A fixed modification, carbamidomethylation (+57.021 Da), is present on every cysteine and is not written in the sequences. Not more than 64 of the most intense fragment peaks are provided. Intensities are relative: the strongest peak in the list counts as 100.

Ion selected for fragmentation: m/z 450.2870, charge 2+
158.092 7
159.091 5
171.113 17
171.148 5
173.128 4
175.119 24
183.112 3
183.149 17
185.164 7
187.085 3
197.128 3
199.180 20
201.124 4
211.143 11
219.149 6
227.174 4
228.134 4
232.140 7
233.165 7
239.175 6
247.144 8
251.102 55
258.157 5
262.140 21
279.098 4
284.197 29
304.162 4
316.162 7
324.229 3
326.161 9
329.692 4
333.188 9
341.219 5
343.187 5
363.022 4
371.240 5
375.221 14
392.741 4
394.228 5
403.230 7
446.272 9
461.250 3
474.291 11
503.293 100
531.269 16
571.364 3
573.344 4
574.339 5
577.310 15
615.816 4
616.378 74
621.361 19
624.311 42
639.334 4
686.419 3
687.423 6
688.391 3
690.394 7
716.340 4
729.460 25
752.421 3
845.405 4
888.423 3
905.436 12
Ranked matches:
1. GIIIGITGR (99%)
Theoretical neutral mass: 898.5600 Da | Error: -0.6 ppm | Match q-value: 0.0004 | Residues the ladder does not order: G1-I2
Annotated peaks:
- y1, 175.119
- y2, 232.140
- y3, 333.188
- y4, 446.272
- y5, 503.293
- y6, 616.378
- y7, 729.460
- b2, 171.113
- b3, 284.197
- y1-17, 158.092
- y3-17, 316.162
- II-28 internal, 199.180
- II internal, 227.174

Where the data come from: Sample organism: Aquifex aeolicus. Experimental condition: strain: VF5; material: cells; medium: SME mineral medium with thiosulfate under H2/CO2; time: late exponential phase; extract: total protein extract (5% SDS), S-Trap digestion. The digestion used trypsin. The fragmentation method was HCD, and the measurements were made on Q Exactive.